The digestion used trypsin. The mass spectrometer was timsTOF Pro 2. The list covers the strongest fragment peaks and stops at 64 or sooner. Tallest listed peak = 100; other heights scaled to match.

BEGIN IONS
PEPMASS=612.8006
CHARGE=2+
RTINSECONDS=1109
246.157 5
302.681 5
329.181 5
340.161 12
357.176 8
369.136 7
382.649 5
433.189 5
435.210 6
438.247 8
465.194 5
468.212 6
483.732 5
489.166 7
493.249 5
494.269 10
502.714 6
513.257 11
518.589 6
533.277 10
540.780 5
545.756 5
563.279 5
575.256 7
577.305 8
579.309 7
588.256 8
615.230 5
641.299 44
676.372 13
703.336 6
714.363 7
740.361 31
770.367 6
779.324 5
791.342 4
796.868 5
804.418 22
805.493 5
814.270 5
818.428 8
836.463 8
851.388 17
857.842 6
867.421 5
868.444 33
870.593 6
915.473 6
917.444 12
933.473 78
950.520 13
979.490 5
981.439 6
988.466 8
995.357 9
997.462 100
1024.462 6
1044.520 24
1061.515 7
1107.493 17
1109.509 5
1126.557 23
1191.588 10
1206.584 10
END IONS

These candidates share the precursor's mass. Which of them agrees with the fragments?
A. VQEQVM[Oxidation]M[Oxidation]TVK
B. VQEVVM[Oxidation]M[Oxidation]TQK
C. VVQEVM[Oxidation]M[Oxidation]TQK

A fits best.

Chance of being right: 99%
Annotated peaks: 494.269 y4; 641.299 y5 +M[Oxidation]; 740.361 y6 +V; 868.444 y7 +Q; 997.462 y8 +E; 357.176 b3 +VQE; 676.372 y6-64; 851.388 y7-17; 933.473 y8-64; 468.212 b4-17; 329.181 a3